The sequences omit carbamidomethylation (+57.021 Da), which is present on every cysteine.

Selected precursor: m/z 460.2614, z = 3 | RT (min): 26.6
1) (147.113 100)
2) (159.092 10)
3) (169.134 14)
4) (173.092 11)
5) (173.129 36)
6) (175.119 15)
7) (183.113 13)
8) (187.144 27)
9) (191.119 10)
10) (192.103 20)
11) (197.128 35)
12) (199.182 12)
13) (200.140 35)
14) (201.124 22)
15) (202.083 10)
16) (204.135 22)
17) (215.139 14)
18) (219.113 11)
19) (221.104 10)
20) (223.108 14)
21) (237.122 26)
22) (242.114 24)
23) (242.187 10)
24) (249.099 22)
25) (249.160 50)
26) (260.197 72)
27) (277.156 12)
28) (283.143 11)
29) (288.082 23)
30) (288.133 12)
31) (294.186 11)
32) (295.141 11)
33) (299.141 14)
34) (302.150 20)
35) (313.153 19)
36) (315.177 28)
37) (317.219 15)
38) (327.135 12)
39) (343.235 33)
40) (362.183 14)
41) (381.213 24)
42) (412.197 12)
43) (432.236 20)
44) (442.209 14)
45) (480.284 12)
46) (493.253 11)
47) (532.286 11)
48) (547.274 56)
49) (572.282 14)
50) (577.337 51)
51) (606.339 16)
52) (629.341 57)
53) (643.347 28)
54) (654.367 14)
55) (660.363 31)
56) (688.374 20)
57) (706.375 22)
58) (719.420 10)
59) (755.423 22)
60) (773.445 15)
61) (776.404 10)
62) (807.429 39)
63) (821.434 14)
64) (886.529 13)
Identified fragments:
  147.11 y1 +K
  260.20 y2 +I
  547.27 y5 +N(+0.98)GD
  660.36 y6 +I
  773.45 y7 +I
  886.53 y8 +I
  493.25 b4
  606.34 b5 +I
  719.42 b6 +I
  242.19 y2-H2O
  755.42 y7-H2O
  200.14 a2
  288.08 int. N(+0.98)GD
Top hit: NIQHIIIN(+0.98)GDIK
Est. probability: 98%
Modified residues: deamidation on N8
Molecular formula: C61H103N17O19
Calculated monoisotopic mass: 1377.7616 Da
Matched intensity: 29%
Backbone bonds with an ion: 6 of 11
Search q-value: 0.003
Precursor neutral mass: 1377.762 Da
Residues the ladder does not order: N1-H4, N8-D10

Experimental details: Recorded for this sample: organism: Plasmodium falciparum; strain: NF54; extract: streptavidin pull-down of biotinylated proteins; method: nanoLC-MS/MS Orbitrap Exploris 480 DDA positive mode. Proteolysis was carried out with trypsin. Acquired with HCD fragmentation.